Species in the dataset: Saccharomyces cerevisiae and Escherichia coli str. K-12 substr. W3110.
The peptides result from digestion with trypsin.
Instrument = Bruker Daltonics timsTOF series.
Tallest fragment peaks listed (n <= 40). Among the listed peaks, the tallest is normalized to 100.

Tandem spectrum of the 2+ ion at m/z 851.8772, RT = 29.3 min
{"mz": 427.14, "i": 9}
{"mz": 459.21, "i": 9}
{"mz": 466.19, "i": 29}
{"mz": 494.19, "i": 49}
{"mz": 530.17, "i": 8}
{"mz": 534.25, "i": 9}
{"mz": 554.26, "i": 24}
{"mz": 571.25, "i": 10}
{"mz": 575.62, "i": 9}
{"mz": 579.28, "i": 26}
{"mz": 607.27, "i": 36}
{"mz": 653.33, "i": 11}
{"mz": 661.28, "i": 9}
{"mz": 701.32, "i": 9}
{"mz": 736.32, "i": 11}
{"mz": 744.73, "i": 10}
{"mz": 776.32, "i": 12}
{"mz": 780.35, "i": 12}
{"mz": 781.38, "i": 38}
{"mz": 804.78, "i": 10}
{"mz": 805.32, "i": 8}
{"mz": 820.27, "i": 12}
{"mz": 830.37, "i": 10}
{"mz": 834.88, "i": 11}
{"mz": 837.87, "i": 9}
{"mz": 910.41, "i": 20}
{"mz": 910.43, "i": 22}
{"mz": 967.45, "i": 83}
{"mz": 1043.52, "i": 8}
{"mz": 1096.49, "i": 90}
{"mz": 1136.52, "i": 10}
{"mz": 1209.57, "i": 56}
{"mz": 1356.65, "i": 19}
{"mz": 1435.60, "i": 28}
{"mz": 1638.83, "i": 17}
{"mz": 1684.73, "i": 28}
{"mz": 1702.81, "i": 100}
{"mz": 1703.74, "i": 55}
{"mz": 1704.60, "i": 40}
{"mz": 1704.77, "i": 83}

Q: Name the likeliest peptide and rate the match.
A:
1. GSSDFLEGEQVEYSR - very high

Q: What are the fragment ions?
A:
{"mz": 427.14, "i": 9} [unassigned]
{"mz": 459.21, "i": 9} [unassigned]
{"mz": 466.19, "i": 29} [unassigned]
{"mz": 494.19, "i": 49} [b5]
{"mz": 530.17, "i": 8} [unassigned]
{"mz": 534.25, "i": 9} [unassigned]
{"mz": 554.26, "i": 24} [y4]
{"mz": 571.25, "i": 10} [unassigned]
{"mz": 575.62, "i": 9} [unassigned]
{"mz": 579.28, "i": 26} [a6]
{"mz": 607.27, "i": 36} [b6]
{"mz": 653.33, "i": 11} [y5]
{"mz": 661.28, "i": 9} [unassigned]
{"mz": 701.32, "i": 9} [unassigned]
{"mz": 736.32, "i": 11} [b7]
{"mz": 744.73, "i": 10} [unassigned]
{"mz": 776.32, "i": 12} [unassigned]
{"mz": 780.35, "i": 12} [unassigned]
{"mz": 781.38, "i": 38} [y6]
{"mz": 804.78, "i": 10} [unassigned]
{"mz": 805.32, "i": 8} [unassigned]
{"mz": 820.27, "i": 12} [unassigned]
{"mz": 830.37, "i": 10} [unassigned]
{"mz": 834.88, "i": 11} [unassigned]
{"mz": 837.87, "i": 9} [unassigned]
{"mz": 910.41, "i": 20} [unassigned]
{"mz": 910.43, "i": 22} [y7]
{"mz": 967.45, "i": 83} [y8]
{"mz": 1043.52, "i": 8} [unassigned]
{"mz": 1096.49, "i": 90} [y9]
{"mz": 1136.52, "i": 10} [unassigned]
{"mz": 1209.57, "i": 56} [y10]
{"mz": 1356.65, "i": 19} [y11]
{"mz": 1435.60, "i": 28} [unassigned]
{"mz": 1638.83, "i": 17} [unassigned]
{"mz": 1684.73, "i": 28} [unassigned]
{"mz": 1702.81, "i": 100} [unassigned]
{"mz": 1703.74, "i": 55} [unassigned]
{"mz": 1704.60, "i": 40} [unassigned]
{"mz": 1704.77, "i": 83} [unassigned]

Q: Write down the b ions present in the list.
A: b5, b6 and b7.

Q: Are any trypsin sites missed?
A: None present.

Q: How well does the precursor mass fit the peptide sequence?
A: The theoretical m/z is 851.8814, which gives an error of -4.9 ppm.

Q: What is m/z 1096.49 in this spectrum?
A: The peak at m/z 1096.49 is the ion y9, which here means the last 9 residues (EGEQVEYSR), charge 1+.